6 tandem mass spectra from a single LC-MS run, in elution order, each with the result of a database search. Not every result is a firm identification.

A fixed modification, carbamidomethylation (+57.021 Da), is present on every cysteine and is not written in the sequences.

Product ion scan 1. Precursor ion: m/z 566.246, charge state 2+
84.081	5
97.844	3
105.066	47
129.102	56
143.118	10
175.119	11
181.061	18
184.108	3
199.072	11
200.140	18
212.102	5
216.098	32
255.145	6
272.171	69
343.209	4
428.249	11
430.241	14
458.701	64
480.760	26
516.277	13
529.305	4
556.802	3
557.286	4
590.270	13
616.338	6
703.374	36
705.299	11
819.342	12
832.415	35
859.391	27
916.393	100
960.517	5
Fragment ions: y1 at 175.12, y2 at 272.17, y2-NH3 at 255.15
Interpretation: DWWQDEPR
Certainty: 35%
Likely interfering peptide: VAKESSVGTPR, charge 2, m/z 565.81; its peaks: b4 at 428.25, y4 at 430.24, y6 at 616.34, y7 at 703.37, y8 at 832.42, y9 at 960.52

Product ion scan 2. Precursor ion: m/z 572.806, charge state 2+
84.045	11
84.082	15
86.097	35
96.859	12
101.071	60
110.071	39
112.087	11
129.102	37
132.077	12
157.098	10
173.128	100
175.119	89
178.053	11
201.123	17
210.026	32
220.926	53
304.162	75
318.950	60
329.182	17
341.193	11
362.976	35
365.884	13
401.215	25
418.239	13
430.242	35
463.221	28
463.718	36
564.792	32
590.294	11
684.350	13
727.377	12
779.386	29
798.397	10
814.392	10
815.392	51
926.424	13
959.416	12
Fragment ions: y1 at 175.12, y4 at 418.24, y6 at 590.29, y8^2 at 430.24, b2 at 157.10, b7 at 727.38, y4-NH3 at 401.22, a2 at 129.10, imm. E-H2O at 84.05, imm. L/I at 86.10, imm. R-NH3 at 112.09
Interpretation: GVELRGDAATR
Certainty: 85%
Stretches of unproven order: G1-V2, L4-R5, G6-D7, A8-T10

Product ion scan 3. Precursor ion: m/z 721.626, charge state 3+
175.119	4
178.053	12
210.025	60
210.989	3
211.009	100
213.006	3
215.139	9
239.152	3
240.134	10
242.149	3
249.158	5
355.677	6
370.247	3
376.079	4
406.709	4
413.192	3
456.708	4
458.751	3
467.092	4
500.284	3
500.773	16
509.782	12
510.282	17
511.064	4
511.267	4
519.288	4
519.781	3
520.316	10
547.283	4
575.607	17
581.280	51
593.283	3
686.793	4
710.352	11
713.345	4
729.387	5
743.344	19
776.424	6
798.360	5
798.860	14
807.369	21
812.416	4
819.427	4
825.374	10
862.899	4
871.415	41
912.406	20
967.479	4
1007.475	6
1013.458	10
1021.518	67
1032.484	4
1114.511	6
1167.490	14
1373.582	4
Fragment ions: none made
Interpretation: no confident match

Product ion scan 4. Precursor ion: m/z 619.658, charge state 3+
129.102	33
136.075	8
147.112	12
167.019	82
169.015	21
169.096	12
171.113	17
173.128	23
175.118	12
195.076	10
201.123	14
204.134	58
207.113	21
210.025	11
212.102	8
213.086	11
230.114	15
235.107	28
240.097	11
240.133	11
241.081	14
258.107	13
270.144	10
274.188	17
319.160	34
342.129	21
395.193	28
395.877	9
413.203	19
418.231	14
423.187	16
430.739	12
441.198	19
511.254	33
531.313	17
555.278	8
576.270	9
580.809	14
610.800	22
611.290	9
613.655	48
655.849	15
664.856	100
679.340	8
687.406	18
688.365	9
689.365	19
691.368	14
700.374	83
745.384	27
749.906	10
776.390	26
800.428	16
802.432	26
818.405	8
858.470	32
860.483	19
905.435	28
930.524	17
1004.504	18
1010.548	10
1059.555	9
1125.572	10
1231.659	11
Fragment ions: y1 at 147.11, y7 at 860.48, y7^2 at 430.74, y9 at 1059.56, b3 at 212.10, b6 at 511.25, b12 at 1125.57, y1-H2O at 129.10, y12-H2O^2 at 664.86, p-H2O^3 at 613.66
Interpretation: GPGGEIISSAQQARDSRK
Certainty: 40%

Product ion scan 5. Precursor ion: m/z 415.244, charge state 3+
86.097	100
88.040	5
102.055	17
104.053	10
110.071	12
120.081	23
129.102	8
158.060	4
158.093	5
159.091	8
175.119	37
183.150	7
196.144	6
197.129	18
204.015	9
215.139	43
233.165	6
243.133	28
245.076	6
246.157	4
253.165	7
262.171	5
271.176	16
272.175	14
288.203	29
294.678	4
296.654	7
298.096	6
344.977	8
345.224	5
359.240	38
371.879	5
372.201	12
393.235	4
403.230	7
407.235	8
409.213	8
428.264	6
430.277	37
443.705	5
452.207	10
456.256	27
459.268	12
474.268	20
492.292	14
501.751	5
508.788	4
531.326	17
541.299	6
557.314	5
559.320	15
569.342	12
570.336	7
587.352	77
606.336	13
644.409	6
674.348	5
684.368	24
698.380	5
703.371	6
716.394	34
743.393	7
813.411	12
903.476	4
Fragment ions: y1 at 175.12, y2 at 246.16, y3 at 359.24, y4 at 430.28, b6^2 at 372.20, y1-NH3 at 158.09, imm. L/I at 86.10, imm. D at 88.04, imm. E at 102.06
Interpretation: TKDELRAALAR
Certainty: 35%
Lower-ranked matches: IWAEVLKVER picked at isotope +1 - 10%
Likely interfering peptide: LRGELDEAALR, charge 3, m/z 414.90; its peaks: y2 at 288.20, b4 at 456.26, y5 at 559.32, b5 at 569.34, y6 at 674.35, b6 at 684.37, b7 at 813.41

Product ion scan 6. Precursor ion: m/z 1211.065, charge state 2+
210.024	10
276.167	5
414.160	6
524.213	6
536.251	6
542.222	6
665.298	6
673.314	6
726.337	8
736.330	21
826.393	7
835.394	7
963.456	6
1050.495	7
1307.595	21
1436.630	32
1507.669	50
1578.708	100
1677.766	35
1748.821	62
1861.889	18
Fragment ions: y2 at 276.17, y4 at 536.25, y5 at 665.30, y6 at 736.33, y7 at 835.39, y8 at 963.46, y9 at 1050.50, b6 at 673.31, b4-H2O at 414.16, b5-H2O at 542.22, b7-H2O at 726.34, b8-NH3 at 826.39
Interpretation: ESNTQIAVAAEQQSQVAEEMTR picked at isotope +1
Certainty: 90%
Stretches of unproven order: E1-I6, A7-Q13, E19-M20, T21-R22

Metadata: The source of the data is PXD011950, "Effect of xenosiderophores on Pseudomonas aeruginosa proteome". The sample is from Pseudomonas aeruginosa PAO1. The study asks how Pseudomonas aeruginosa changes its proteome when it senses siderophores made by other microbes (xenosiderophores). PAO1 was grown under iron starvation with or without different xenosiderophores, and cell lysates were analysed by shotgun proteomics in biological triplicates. Cells lysed by sonication; protein precipitated with ammonium acetate in methanol, reduced, alkylated and digested with trypsin; nanoLC-MS/MS on an EASY-nLC 1000 with a Q Exactive Plus, label-free shotgun proteomics. Recorded for this sample: strain: PAO1; material: cell lysate; medium: iron-starvation medium. The protease here was trypsin.